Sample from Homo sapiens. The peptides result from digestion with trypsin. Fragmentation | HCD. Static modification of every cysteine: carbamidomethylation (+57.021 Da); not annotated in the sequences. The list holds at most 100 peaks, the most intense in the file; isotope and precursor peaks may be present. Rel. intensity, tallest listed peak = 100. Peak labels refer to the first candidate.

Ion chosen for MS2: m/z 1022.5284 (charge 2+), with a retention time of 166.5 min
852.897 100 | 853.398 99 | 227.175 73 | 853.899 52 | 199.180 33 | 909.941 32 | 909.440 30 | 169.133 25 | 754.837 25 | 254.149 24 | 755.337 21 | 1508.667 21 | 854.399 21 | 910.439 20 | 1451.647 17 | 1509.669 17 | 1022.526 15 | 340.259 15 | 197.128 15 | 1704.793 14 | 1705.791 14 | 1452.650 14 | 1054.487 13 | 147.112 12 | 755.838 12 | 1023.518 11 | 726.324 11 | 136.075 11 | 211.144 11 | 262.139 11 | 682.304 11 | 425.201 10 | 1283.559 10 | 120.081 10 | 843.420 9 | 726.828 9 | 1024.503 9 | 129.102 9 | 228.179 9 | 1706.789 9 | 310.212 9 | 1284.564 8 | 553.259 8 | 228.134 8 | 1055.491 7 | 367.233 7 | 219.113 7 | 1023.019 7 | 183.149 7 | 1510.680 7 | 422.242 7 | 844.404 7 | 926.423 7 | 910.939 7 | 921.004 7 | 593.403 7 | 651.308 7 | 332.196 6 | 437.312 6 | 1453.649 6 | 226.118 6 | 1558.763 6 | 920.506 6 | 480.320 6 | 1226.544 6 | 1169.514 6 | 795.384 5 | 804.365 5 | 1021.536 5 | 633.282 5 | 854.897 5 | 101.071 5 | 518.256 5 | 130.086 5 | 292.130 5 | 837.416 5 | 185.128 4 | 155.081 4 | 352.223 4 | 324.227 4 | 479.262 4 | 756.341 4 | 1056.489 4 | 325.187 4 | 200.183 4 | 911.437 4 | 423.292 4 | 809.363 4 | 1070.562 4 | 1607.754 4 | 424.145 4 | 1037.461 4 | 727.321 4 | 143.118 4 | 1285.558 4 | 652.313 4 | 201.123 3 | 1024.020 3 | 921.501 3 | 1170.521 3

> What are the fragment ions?
y16^2+	852.90
y16^2+ isotope	853.40
b2	227.18
y16^2+ 2nd isotope	853.90
a2	199.18
y17^2+ isotope	909.94
y17^2+	909.44
internal-PV-CO	169.13
y14^2+	754.84
internal-PVG	254.15
y14^2+ isotope	755.34
y14	1508.67
y16^2+ 3rd isotope	854.40
y17^2+ 2nd isotope	910.44
y13	1451.65
y14 isotope	1509.67
p^2+	1022.53
b3	340.26
internal-PV	197.13
y16	1704.79
y16 isotope	1705.79
y13 isotope	1452.65
y8	1054.49
y1	147.11
y14^2+ 2nd isotope	755.84
y13^2+	726.32
imm(Y)	136.08
internal-LP	211.14
y2	262.14
y5	682.30
y3	425.20
y11	1283.56
y13^2+ isotope	726.83
y1-H2O	129.10
b2 isotope	228.18
y16 2nd isotope	1706.79
internal-LPV	310.21
y11 isotope	1284.56
y4	553.26
y8 isotope	1055.49
internal-LPVG	367.23
internal-LP-CO	183.15
y14 2nd isotope	1510.68
internal-PVGPA	422.24
y7	926.42
y17^2+ 3rd isotope	910.94
b6	593.40
b4	437.31
y13 2nd isotope	1453.65
internal-GPA	226.12
y10	1226.54
y9	1169.51
y6	795.38
y15^2+	804.37
y11-H2O^2+	633.28
imm(Q)	101.07
y1-NH3	130.09
internal-QY	292.13
internal-GP	155.08
internal-ILP	324.23
internal-PVGPAG	479.26
y14^2+ 3rd isotope	756.34
y8 2nd isotope	1056.49
internal-VGPA	325.19
a2 isotope	200.18
y8-NH3	1037.46
y11 2nd isotope	1285.56
y9 isotope	1170.52

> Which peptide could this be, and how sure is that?
LILPVGPAGGN[+0.9840]QMLEQYDK
How sure: 98%

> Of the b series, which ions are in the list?
b2, b3, b4 and b6.